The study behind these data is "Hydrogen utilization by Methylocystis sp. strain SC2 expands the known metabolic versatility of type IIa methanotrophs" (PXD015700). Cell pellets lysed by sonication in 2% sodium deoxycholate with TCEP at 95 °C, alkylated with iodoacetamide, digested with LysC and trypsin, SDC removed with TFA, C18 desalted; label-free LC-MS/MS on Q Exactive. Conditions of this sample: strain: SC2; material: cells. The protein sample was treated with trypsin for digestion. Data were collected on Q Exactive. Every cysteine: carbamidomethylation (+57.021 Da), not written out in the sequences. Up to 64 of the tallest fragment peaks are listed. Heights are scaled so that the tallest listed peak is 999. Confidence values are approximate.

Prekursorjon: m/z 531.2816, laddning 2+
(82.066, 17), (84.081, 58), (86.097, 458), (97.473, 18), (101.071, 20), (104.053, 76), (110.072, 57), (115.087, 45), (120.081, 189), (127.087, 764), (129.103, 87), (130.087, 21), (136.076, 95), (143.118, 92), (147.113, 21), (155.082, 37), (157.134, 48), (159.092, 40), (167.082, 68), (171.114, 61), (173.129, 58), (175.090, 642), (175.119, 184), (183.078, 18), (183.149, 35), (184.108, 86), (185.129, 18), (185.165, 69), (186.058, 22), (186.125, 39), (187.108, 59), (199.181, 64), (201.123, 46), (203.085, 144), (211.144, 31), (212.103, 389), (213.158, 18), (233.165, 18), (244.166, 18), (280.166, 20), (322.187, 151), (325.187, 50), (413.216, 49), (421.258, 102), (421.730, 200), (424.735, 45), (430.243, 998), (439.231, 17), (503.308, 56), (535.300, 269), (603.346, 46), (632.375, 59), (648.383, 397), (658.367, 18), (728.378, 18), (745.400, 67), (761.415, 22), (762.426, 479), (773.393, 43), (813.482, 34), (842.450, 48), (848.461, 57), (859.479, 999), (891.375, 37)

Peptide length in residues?
It has 9 residues.

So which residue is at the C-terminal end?
The residue is arginine (R).

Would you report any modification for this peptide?
None to report.

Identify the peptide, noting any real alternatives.
- AMPNLNVFR (0.99)

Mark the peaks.
immonium L/I = 86.097; immonium M = 104.053; immonium F = 120.081; a2 = 175.090; y1 = 175.119; internal PN-28 = 184.108; b2 = 203.085; internal PN = 212.103; y2 = 322.187; internal PNL = 325.187; y3 = 421.258; y7-17^2 = 421.730; y7^2 = 430.243; internal PNLN = 439.231; y4 = 535.300; y5 = 648.383; y6-17 = 745.400; y6 = 762.426; y7-17 = 842.450; y7 = 859.479

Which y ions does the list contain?
y1, y2, y3, y4, y5, y6 and y7.

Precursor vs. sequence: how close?
Since the calculated m/z is 531.2817, the error works out to -0.1 ppm.

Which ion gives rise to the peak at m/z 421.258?
m/z 421.258 is assigned as y3, that is, the last 3 residues (VFR), charge 1+.

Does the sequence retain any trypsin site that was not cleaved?
None were missed.